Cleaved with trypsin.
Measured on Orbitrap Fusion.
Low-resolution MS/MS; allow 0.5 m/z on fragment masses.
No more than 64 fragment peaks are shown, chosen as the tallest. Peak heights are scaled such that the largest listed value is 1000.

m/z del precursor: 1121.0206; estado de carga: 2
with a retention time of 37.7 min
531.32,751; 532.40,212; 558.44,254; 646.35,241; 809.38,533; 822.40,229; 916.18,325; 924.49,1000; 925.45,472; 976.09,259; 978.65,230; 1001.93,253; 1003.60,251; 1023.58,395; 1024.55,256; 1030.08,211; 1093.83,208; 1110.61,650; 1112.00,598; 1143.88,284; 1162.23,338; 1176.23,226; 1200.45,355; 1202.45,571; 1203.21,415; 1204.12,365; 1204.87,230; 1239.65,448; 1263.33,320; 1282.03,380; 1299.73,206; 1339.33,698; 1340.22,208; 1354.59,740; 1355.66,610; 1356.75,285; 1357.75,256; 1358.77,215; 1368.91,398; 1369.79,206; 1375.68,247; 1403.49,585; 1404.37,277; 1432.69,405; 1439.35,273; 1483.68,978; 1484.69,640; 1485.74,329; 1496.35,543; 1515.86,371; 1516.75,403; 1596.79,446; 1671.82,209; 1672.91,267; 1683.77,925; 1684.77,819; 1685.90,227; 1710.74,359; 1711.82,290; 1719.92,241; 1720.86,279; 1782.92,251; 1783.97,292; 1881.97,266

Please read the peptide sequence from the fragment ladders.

The precursor has m/z 1121.0206 and charge 2+, which gives a neutral mass of 2240.027 Da.

The y-ion series, read from the C-terminus, with a start of 19.018 (water plus a proton):
y? 531.32: +512.30 = an open gap
y? 646.35: +115.03 = D
y? 809.38: +163.03 = Y
y? 924.49: +115.11 = D
y? 1023.58: +99.09 = V
y? 1110.61: +87.03 = S
y? 1239.65: +129.04 = E
y? 1354.59: +114.94 = D
y? 1483.68: +129.09 = E
y? 1596.79: +113.11 = L/I
y? 1683.77: +86.98 = S
y? 1782.92: +99.15 = V
y? 1881.97: +99.05 = V
Going from the last y ion to the whole peptide (MH+): 359.06 = an open gap

In the b series, reading runs from the N-terminus and begins at a proton (1.007):
b? 558.44: +557.43 = an open gap
b? 1432.69: +874.25 = an open gap
b? 1710.74: +278.05 = a gap that could be D + Y, or F + M, or M + M(+15.99)
Remaining mass between the last b ion and MH+ - H2O: 512.28 = an open gap

These steps get as far as (359.06 Da)VVSLEDESVDYD(512.30 Da), leaving the gaps open. L stands for leucine or isoleucine, which have the same mass.

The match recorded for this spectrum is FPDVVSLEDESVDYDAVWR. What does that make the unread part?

FPD weighs 359.148, for the gap of 359.06.
AVWR weighs 512.286, for the gap of 512.30.
Peptide mass: 2240.027 Da (calculated).

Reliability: 99%
Matched peaks: y4 at 531.32, y4 isotope at 532.40, b5 at 558.44, y5 at 646.35, y6 at 809.38, y7 at 924.49, y7 isotope at 925.45, y8 at 1023.58, y8 isotope at 1024.55, y9 at 1110.61, precursor-H2O 2+ at 1112.00, y10 at 1239.65, b12-H2O at 1299.73, y11 at 1354.59, y11 isotope at 1355.66, b13 at 1432.69, y12 at 1483.68, y12 isotope at 1484.69, y13 at 1596.79, y14 at 1683.77, y14 isotope at 1684.77, b15 at 1710.74, b15 isotope at 1711.82, y15 at 1782.92, y15 isotope at 1783.97, y16 at 1881.97